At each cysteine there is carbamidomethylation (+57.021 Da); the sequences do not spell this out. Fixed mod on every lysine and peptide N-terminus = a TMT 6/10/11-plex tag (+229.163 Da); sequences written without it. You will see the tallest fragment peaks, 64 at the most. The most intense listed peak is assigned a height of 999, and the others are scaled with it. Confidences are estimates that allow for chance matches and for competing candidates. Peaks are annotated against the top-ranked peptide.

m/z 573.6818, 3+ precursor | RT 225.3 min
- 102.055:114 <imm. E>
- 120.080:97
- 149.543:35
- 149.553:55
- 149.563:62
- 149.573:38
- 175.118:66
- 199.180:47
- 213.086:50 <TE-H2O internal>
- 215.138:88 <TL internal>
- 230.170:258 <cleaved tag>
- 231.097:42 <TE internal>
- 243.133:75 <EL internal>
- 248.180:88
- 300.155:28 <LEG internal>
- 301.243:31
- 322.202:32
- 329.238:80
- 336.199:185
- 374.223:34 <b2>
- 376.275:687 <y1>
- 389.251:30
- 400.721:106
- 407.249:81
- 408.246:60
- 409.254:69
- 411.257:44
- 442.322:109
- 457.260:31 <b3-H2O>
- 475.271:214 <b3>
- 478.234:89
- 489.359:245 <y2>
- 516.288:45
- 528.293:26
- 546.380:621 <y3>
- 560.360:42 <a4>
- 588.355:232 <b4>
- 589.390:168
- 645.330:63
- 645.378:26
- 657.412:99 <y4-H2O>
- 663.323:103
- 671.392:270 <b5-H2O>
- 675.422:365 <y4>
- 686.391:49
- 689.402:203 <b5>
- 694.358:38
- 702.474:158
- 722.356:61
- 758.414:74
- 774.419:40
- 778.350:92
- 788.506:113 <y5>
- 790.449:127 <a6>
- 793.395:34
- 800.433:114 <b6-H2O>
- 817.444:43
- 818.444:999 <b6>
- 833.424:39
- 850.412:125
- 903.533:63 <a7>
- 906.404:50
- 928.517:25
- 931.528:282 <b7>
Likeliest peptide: GSTLTELLEGLK
Assignment confidence: 99%
Calculated mass: 1718.0231 Da; Precursor mass error: +0.2 ppm; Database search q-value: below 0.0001

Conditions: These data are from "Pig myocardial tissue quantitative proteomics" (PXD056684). This sample is of Sus scrofa domesticus origin. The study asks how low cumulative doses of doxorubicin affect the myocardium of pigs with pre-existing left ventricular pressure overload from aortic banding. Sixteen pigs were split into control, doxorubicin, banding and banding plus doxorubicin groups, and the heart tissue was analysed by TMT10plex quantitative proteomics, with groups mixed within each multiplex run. Conditions of this sample: strain: Large White; material: myocardial tissue. The proteins had been digested by trypsin. Setup: Orbitrap Fusion, HCD.